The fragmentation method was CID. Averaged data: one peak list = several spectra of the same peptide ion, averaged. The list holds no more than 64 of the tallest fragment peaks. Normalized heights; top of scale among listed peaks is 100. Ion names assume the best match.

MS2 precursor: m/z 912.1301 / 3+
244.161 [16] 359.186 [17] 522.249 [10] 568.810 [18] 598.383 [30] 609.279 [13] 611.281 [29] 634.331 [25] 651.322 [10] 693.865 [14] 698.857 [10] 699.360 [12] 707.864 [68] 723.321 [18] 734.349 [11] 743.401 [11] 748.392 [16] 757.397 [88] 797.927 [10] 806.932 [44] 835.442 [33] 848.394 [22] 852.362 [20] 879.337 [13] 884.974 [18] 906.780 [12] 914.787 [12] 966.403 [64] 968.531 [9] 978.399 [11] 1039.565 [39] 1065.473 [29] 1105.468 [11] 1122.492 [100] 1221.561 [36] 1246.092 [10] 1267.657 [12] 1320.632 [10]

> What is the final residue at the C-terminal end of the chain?
Lysine, written K.

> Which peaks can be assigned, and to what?
244.161 (y2+ +PK); 359.186 (y3+ +D); 522.249 (y4+ +Y); 609.279 (y5+ +S); 723.321 (y6+ +N); 852.362 (y7+ +E); 966.403 (y8+ +N); 1065.473 (y9+ +V); 1122.492 (y10+ +G); 1221.561 (y11+ +V); 611.281 (y11++); 1320.632 (y12+ +V); 734.349 (y13++ +F); 848.394 (y15++ +PM); 598.383 (b6+); 968.531 (b10+); 1039.565 (b11+ +A); 568.810 (b12++ +P); 1267.657 (b13+ +M); 634.331 (b13++); 707.864 (b14++ +F); 757.397 (b15++ +V); 806.932 (b16++ +V); 835.442 (b17++ +G); 884.974 (b18++ +V); 1246.092 (b24++); 1105.468 (y10-NH3+); 698.857 (b14-H2O++); 748.392 (b15-H2O++); 797.927 (b16-H2O++); 699.360 (b14-H2O++ iso1)

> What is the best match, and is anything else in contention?
KVVISAPSADAPMFVVGVNENSYDPK 99%